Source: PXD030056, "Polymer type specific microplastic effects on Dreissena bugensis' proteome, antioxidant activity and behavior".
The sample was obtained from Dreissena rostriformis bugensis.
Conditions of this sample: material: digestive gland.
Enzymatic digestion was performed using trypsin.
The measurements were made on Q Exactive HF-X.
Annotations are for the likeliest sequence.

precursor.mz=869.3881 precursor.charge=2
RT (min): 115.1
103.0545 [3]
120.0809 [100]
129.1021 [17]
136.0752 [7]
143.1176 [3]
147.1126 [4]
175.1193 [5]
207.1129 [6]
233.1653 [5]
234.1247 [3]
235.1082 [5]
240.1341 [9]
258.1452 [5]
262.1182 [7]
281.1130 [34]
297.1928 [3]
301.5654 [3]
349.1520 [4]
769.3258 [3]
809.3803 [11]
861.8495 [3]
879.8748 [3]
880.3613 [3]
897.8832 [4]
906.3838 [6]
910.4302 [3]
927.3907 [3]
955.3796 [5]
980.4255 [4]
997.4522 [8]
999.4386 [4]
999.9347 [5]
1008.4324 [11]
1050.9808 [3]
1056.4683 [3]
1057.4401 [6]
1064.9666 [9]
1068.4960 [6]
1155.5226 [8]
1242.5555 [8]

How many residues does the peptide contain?
A total of 15 residues.

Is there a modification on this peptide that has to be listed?
Negative.

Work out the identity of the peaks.
175.1193 is y1+ | 809.3803 is y6+ | 910.4302 is y7+ | 997.4522 is y8+ | 1068.4960 is y9+ | 1155.5226 is y10+ | 1242.5555 is y11+ | 235.1082 is b2+ | 349.1520 is b3+ | 980.4255 is y8-NH3+ | 1008.4324 is b10-H2O+ | 207.1129 is a2+ | 234.1247 is internal FN-CO | 262.1182 is internal FN | 120.0809 is imm F

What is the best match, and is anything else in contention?
SFNFSSASTPMMFQR [99%]

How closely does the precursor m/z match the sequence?
Expected m/z 869.3898; deviation -2.0 ppm.

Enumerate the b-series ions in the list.
b2 and b3.

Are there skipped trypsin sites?
None were missed.

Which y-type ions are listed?
y1, y6, y7, y8, y9, y10 and y11.